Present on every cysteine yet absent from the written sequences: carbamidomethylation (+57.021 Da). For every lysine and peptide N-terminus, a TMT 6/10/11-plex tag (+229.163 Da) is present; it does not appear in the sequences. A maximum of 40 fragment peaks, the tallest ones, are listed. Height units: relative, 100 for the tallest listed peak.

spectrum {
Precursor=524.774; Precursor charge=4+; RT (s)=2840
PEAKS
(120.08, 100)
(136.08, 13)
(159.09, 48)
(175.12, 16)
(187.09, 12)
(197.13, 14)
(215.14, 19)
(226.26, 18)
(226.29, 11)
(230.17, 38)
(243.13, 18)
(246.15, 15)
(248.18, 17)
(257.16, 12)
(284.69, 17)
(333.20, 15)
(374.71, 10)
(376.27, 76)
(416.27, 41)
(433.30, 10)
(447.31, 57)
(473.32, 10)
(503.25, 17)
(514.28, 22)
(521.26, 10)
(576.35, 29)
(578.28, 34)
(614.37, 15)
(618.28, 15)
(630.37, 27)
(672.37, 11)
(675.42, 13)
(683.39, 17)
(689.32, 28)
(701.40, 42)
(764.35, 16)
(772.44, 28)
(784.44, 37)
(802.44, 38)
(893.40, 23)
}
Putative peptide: M(+15.99)SGGWELELNGTEAK 99%
Chemical formula: C85[13C]8H148N20[15N]2O30S
Matched intensity: 37%
Backbone bonds with an ion: 7 of 14
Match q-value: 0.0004
Protein: Complement component 1 Q subcomponent-binding protein, mitochondrial (C1QBP, Q07021)
Protein positions: 105-119
Protein's organism: Homo sapiens
Measured neutral mass: 2095.067 Da
Peak identities:
376.27: y1+
447.31: y2+
159.09: imm(W)
230.17: cleaved tag
578.28: b4+
576.35: y3+
893.40: b6+
514.28: b4-CH4SO+
503.25: b3-H2O+
764.35: b5+
521.26: b3+

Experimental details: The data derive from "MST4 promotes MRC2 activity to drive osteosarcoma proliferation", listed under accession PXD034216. Species: Homo sapiens. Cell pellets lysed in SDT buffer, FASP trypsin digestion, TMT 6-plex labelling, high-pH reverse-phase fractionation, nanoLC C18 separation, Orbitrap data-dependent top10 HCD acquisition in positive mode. Experimental condition: strain: SaOS-2; material: osteosarcoma cells; tmt mix: MST4 overexpression and empty vector control, three replicates each. The proteins had been digested by trypsin. Acquisition: HCD on Orbitrap Fusion.